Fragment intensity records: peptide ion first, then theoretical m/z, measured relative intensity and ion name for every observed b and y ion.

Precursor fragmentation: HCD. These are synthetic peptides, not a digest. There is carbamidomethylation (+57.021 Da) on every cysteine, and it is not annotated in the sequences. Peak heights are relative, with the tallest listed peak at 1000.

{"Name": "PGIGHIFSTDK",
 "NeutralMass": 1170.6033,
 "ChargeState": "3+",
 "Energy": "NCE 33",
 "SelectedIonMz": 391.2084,
 "peaks": [[147.113, 519, "y1"], [155.081, 220, "b2"], [231.627, 374, "b5^2"], [262.140, 443, "y2"], [268.166, 42, "b3"], [288.169, 119, "b6^2"], [325.187, 169, "b4"], [361.703, 34, "b7^2"], [363.187, 281, "y3"], [405.219, 22, "b8^2"], [424.219, 188, "y7^2"], [450.219, 449, "y4"], [452.730, 208, "y8^2"], [462.246, 1000, "b5"], [509.272, 41, "y9^2"], [537.783, 146, "y10^2"], [575.330, 153, "b6"], [597.288, 786, "y5"], [710.372, 296, "y6"], [722.398, 24, "b7"], [847.431, 32, "y7"], [904.452, 143, "y8"]]}

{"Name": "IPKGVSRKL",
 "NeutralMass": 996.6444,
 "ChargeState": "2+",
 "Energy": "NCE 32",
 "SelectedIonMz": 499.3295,
 "peaks": [[211.144, 49, "b2"], [260.197, 7, "y2"], [339.239, 19, "b3"], [394.261, 253, "y7^2"], [396.261, 11, "b4"], [416.298, 7, "y3"], [433.782, 33, "b8^2"], [442.787, 1000, "y8^2"], [495.329, 5, "b5"], [503.330, 58, "y4"], [602.398, 41, "y5"], [659.420, 634, "y6"], [787.515, 336, "y7"], [884.568, 150, "y8"]]}

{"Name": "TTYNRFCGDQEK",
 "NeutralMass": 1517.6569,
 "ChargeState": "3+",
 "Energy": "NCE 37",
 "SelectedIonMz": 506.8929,
 "peaks": [[147.113, 738, "y1"], [203.103, 365, "b2"], [276.155, 209, "y2"], [404.214, 154, "y3"], [519.241, 86, "y4"], [520.235, 91, "y8^2"], [576.262, 185, "y5"], [577.256, 531, "y9^2"], [658.788, 1000, "y10^2"], [709.312, 242, "y11^2"], [736.293, 119, "y6"], [883.361, 133, "y7"], [1243.516, 57, "b10"]]}

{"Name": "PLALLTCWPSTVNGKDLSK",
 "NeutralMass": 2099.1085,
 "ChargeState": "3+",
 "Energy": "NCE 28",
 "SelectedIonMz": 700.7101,
 "peaks": [[147.113, 129, "y1"], [211.144, 617, "b2"], [234.145, 119, "y2"], [282.181, 697, "b3"], [347.229, 102, "y3"], [395.265, 432, "b4"], [430.745, 30, "y8^2"], [462.256, 65, "y4"], [481.269, 32, "y9^2"], [508.349, 252, "b5"], [573.312, 707, "y11^2"], [609.397, 122, "b6"], [647.372, 127, "y6"], [666.351, 310, "y12^2"], [746.367, 296, "y13^2"], [761.415, 367, "y7"], [769.428, 289, "b7"], [796.891, 619, "y14^2"], [819.937, 59, "b15^2"], [853.433, 646, "y15^2"], [860.484, 139, "y8"], [877.451, 94, "b16^2"], [909.975, 424, "y16^2"], [945.493, 1000, "y17^2"], [955.507, 181, "b8"], [961.531, 146, "y9"], [1002.035, 209, "y18^2"], [1048.563, 233, "y10"], [1145.616, 999, "y11"], [1331.695, 93, "y12"]]}

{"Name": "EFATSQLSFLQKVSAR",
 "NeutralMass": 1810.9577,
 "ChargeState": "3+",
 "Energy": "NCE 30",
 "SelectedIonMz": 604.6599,
 "peaks": [[175.119, 132, "y1"], [246.156, 32, "y2"], [277.118, 361, "b2"], [280.679, 36, "y5^2"], [333.188, 313, "y3"], [344.709, 25, "y6^2"], [401.251, 106, "y7^2"], [432.257, 272, "y4"], [474.785, 166, "y8^2"], [518.301, 536, "y9^2"], [560.352, 293, "y5"], [574.843, 602, "y10^2"], [638.872, 261, "y11^2"], [682.388, 1000, "y12^2"], [688.410, 411, "y6"], [732.912, 629, "y13^2"], [768.431, 516, "y14^2"], [801.494, 260, "y7"], [948.562, 236, "y8"], [1035.595, 504, "y9"], [1148.679, 154, "y10"]]}

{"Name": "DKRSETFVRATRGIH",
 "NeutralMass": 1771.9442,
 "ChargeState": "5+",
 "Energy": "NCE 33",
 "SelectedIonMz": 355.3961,
 "peaks": [[156.077, 1000, "y1"], [195.115, 12, "y5^3"], [200.619, 38, "b3^2"], [269.161, 33, "y2"], [270.828, 19, "y7^3"], [292.169, 34, "y5^2"], [303.851, 69, "y8^3"], [308.656, 13, "b5^2"], [326.182, 71, "y3"], [327.688, 120, "y6^2"], [352.874, 260, "y9^3"], [359.180, 25, "b6^2"], [373.868, 18, "b9^3"], [386.556, 342, "y10^3"], [405.738, 34, "y7^2"], [429.570, 16, "y11^3"], [432.714, 15, "b7^2"], [455.272, 170, "y8^2"], [458.581, 70, "y12^3"], [482.283, 13, "y4"], [483.264, 29, "b12^3"], [510.615, 21, "y13^3"], [528.807, 202, "y9^2"], [579.331, 206, "y10^2"], [583.331, 38, "y5"], [616.305, 16, "b5"], [643.852, 41, "y11^2"], [654.368, 80, "y6"], [687.368, 40, "y12^2"], [717.353, 14, "b6"]]}

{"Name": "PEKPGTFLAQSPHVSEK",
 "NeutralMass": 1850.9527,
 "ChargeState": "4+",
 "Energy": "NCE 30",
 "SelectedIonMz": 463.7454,
 "peaks": [[147.113, 73, "y1"], [227.103, 40, "b2"], [276.155, 7, "y2"], [300.161, 16, "y5^2"], [305.663, 8, "b6^2"], [348.687, 42, "y6^2"], [355.198, 30, "b3"], [363.187, 37, "y3"], [365.865, 10, "y10^3"], [379.198, 52, "b7^2"], [392.203, 25, "y7^2"], [435.740, 50, "b8^2"], [456.233, 51, "y8^2"], [462.256, 59, "y4"], [464.242, 1000, "b13^3"], [471.258, 26, "b9^2"], [491.751, 109, "y9^2"], [497.265, 19, "b14^3"], [499.928, 17, "y14^3"], [509.272, 25, "b5"], [526.275, 22, "b15^3"], [535.287, 27, "b10^2"], [542.626, 27, "y15^3"], [548.293, 71, "y10^2"], [569.290, 19, "b16^3"], [578.803, 10, "b11^2"], [585.641, 38, "y16^3"], [599.315, 44, "y5"], [621.828, 19, "y11^2"], [696.367, 74, "y6"], [749.388, 35, "y14^2"], [757.388, 14, "b7"], [783.400, 65, "y7"], [911.458, 15, "y8"], [982.495, 13, "y9"]]}

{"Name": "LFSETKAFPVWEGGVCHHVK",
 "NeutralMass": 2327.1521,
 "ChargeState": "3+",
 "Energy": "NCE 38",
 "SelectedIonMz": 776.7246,
 "peaks": [[147.113, 271, "y1"], [246.181, 119, "y2"], [261.160, 171, "b2"], [383.240, 186, "y3"], [520.299, 101, "y4"], [680.330, 139, "y5"], [777.414, 1000, "b7"], [836.420, 38, "y7"], [893.441, 391, "y8"], [924.483, 151, "b8"], [1022.484, 201, "y9"], [1120.604, 44, "b10"], [1208.563, 161, "y10"], [1404.684, 64, "y12"]]}

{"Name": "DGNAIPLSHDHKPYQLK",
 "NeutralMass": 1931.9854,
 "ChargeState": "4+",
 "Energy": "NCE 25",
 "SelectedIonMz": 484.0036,
 "peaks": [[147.113, 17, "y1"], [173.056, 84, "b2"], [260.197, 4, "y2"], [287.099, 86, "b3"], [324.689, 31, "y5^2"], [358.136, 71, "b4"], [388.255, 5, "y3"], [388.737, 17, "y6^2"], [389.209, 8, "y9^3"], [418.219, 6, "y10^3"], [455.914, 11, "y11^3"], [457.266, 135, "y7^2"], [471.220, 9, "b5"], [488.265, 1000, "y12^3"], [514.780, 4, "y8^2"], [525.960, 117, "y13^3"], [549.639, 32, "y14^3"], [551.319, 5, "y4"], [583.309, 21, "y9^2"], [587.653, 17, "y15^3"], [596.301, 5, "b16^3"], [606.660, 7, "y16^3"], [626.825, 98, "y10^2"], [648.372, 99, "y5"], [683.367, 64, "y11^2"], [731.894, 584, "y12^2"], [776.466, 8, "y6"], [788.436, 22, "y13^2"], [823.954, 5, "y14^2"], [913.525, 7, "y7"]]}

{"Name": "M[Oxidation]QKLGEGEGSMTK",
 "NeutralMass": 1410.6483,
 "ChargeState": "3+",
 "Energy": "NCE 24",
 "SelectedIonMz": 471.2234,
 "peaks": [[147.113, 118, "y1"], [233.620, 7, "y4^2"], [248.160, 139, "y2"], [262.131, 37, "y5^2"], [276.101, 110, "b2"], [287.655, 9, "b5^2"], [326.652, 12, "y6^2"], [352.176, 124, "b6^2"], [355.163, 107, "y7^2"], [379.201, 94, "y3"], [380.687, 61, "b7^2"], [404.196, 58, "b3"], [419.684, 8, "y8^2"], [445.208, 181, "b8^2"], [448.195, 13, "y9^2"], [466.233, 178, "y4"], [473.719, 36, "b9^2"], [504.737, 89, "y10^2"], [517.280, 43, "b4"], [523.254, 1000, "y5"], [568.784, 450, "y11^2"], [574.302, 74, "b5"], [632.814, 129, "y12^2"], [652.297, 170, "y6"], [703.344, 106, "b6"], [709.319, 471, "y7"], [760.366, 47, "b7"], [838.361, 36, "y8"], [895.383, 74, "y9"], [1008.467, 13, "y10"]]}

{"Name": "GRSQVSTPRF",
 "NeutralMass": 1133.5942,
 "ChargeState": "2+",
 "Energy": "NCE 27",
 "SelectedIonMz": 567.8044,
 "peaks": [[166.086, 1000, "y1"], [214.130, 275, "b2"], [301.162, 60, "b3"], [419.240, 197, "y3"], [485.265, 398, "b9^2"], [520.288, 197, "y4"], [607.320, 303, "y5"], [615.321, 75, "b6"], [706.388, 215, "y6"], [716.369, 582, "b7"], [921.479, 442, "y8"]]}

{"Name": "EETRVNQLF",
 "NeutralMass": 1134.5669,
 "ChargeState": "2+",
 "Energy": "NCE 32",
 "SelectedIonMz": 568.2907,
 "peaks": [[166.086, 496, "y1"], [259.092, 59, "b2"], [279.170, 183, "y2"], [365.180, 33, "b6^2"], [407.229, 10, "y3"], [429.209, 212, "b7^2"], [485.751, 35, "b8^2"], [516.241, 82, "b4"], [615.310, 50, "b5"], [729.353, 286, "b6"], [776.441, 19, "y6"], [857.411, 1000, "b7"], [877.489, 103, "y7"], [970.495, 192, "b8"], [1006.532, 11, "y8"]]}